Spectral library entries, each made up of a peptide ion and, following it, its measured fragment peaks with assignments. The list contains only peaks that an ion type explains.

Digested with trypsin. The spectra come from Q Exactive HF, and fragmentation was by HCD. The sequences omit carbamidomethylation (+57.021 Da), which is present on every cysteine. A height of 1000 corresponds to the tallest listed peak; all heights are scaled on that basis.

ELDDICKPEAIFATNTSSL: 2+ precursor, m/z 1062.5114
'120.081' '786' <Imm-F>
'132.102' '84' <y(1)>
'133.043' '79' <Imm-C(cam)>
'147.077' '88' <internal-SS-CO>
'171.077' '220' <internal-TS-H2O>
'173.092' '96' <internal-AT>
'175.072' '224' <internal-SS>
'188.103' '125' <internal-TN-CO>
'189.087' '83' <internal-TS>
'191.118' '72' <internal-FA-CO>
'198.087' '164' <internal-TN-H2O>
'201.124' '172' <y(2)-H2O>
'215.139' '459' <a(2)>
'216.098' '1000' <internal-TN>
'219.113' '137' <internal-FA>
'219.134' '399' <y(2)>
'225.123' '141' <b(2)-H2O>
'227.103' '143' <internal-PE>
'231.061' '100' <internal-DD>
'243.134' '201' <b(2)>
'269.125' '75' <internal-ATN-H2O>
'274.121' '70' <internal-IC>
'287.135' '81' <internal-ATN>
'289.132' '645' <internal-CK>
'298.140' '269' <internal-PEA>
'299.135' '224' <internal-TNT-H2O>
'302.150' '193' <internal-FAT-H2O>
'306.165' '127' <y(3)>
'317.145' '305' <internal-TNT>
'320.160' '109' <internal-FAT>
'340.150' '167' <b(3)-H2O>
'344.145' '165' <internal-LDD>
'358.164' '120' <b(3)>
'388.184' '146' <internal-ATNT>
'407.212' '87' <y(4)>
'411.225' '210' <internal-PEAI>
'426.234' '100' <internal-KPEA>
'434.201' '77' <internal-FATN>
'455.177' '462' <b(4)-H2O>
'473.189' '581' <b(4)>
'503.246' '71' <y(5)-H2O>
'517.241' '109' <internal-DICK>
'558.278' '304' <a(5)>
'568.260' '231' <b(5)-H2O>
'586.270' '528' <b(5)>
'604.286' '102' <y(6)-H2O>
'605.279' '90' <y(6)-NH3>
'622.302' '122' <y(6)>
'629.330' '126' <internal-PEAIFA>
'642.813' '90' <b(11)++>
'746.304' '197' <b(6)>
'823.390' '87' <y(8)-NH3>
'840.411' '98' <y(8)>
'874.406' '123' <b(7)>
'900.927' '134' <b(16)-H2O++>
'1100.489' '92' <b(9)>
'1153.513' '88' <b(10)-H2O>
'1171.535' '264' <b(10)>
'1250.616' '80' <y(12)>
'1266.604' '229' <b(11)-H2O>
'1267.588' '129' <b(11)-NH3>
'1284.614' '588' <b(11)>
'1414.652' '74' <b(12)-NH3>
'1431.688' '256' <b(12)>
'1502.724' '243' <b(13)>
'1585.731' '108' <b(14)-H2O>
'1603.747' '105' <b(14)>
'1717.781' '77' <b(15)>
'1718.775' '91' <b(15) 13C>
P(correct): 99%

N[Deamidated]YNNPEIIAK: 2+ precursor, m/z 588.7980
'102.055' '24' <Imm-E>
'129.102' '323' <y(1)-H2O>
'130.086' '143' <y(1)-NH3>
'136.076' '569' <Imm-Y>
'147.113' '295' <y(1)>
'199.108' '42' <internal-PE-CO>
'200.140' '45' <y(2)-H2O>
'201.099' '53' <internal-NN-CO>
'201.123' '49' <y(2)-NH3>
'212.103' '43' <internal-NP>
'218.150' '400' <y(2)>
'227.103' '202' <internal-PE>
'229.094' '88' <internal-NN>
'251.102' '1000' <a(2)>
'261.087' '44' <b(2)-H2O>
'278.114' '44' <internal-YN>
'279.097' '200' <b(2)>
'331.234' '194' <y(3)>
'335.709' '24' <y(6)++>
'340.189' '199' <internal-PEI>
'341.145' '32' <internal-NPE>
'365.143' '21' <a(3)>
'375.131' '27' <b(3)-H2O>
'393.140' '135' <b(3)>
'444.317' '91' <y(4)>
'453.271' '76' <internal-PEII>
'454.226' '55' <internal-NPEI>
'455.185' '53' <internal-NNPE>
'490.155' '33' <b(4)-NH3>
'507.182' '23' <b(4)>
'524.307' '34' <internal-PEIIA>
'573.360' '35' <y(5)>
'670.413' '486' <y(6)>
'784.455' '114' <y(7)>
'881.468' '40' <y(8)-NH3>
'898.499' '167' <y(8)>
'1061.557' '21' <y(9)>
P(correct): 98%

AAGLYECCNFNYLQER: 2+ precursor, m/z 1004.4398
'101.071' '71' <Imm-Q>
'115.087' '83' <a(2)>
'133.043' '145' <Imm-C(cam)>
'136.076' '731' <Imm-Y>
'143.082' '208' <b(2)>
'175.119' '380' <y(1)>
'200.103' '933' <b(3)>
'242.149' '251' <internal-LQ>
'277.155' '83' <internal-LY>
'285.192' '878' <a(4)>
'293.113' '193' <internal-YE>
'304.161' '212' <y(2)>
'313.186' '427' <b(4)>
'334.177' '83' <internal-GLY>
'405.211' '112' <internal-YLQ>
'432.221' '363' <y(3)>
'527.290' '68' <y(4)-H2O>
'545.303' '354' <y(4)>
'708.368' '306' <y(5)>
'822.417' '367' <y(6)>
'969.479' '388' <y(7)>
'1083.533' '309' <y(8)>
'1243.552' '676' <y(9)>
'1403.581' '1000' <y(10)>
'1514.606' '125' <y(11)-H2O>
'1532.622' '939' <y(11)>
'1695.694' '735' <y(12)>
P(correct): 99%

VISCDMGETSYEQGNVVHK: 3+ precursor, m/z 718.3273
'110.072' '127' <Imm-H>
'129.103' '78' <y(1)-H2O>
'136.076' '310' <Imm-Y>
'147.113' '51' <y(1)>
'185.165' '1000' <a(2)>
'187.071' '58' <internal-GE>
'213.160' '302' <b(2)>
'237.134' '47' <internal-VH>
'248.069' '102' <internal-SC>
'266.161' '87' <y(2)-H2O>
'276.065' '48' <internal-CD>
'284.172' '228' <y(2)>
'363.097' '242' <internal-SCD>
'383.240' '108' <y(3)>
'653.372' '154' <y(6)>
'847.371' '57' <y(15)++>
'910.466' '132' <y(8)>
'927.386' '50' <y(16)++>
'1073.528' '61' <y(9)>
'1160.563' '150' <y(10)>
'1261.600' '159' <y(11)>
'1447.671' '69' <y(13)>
'1578.705' '53' <y(14)>
P(correct): 99%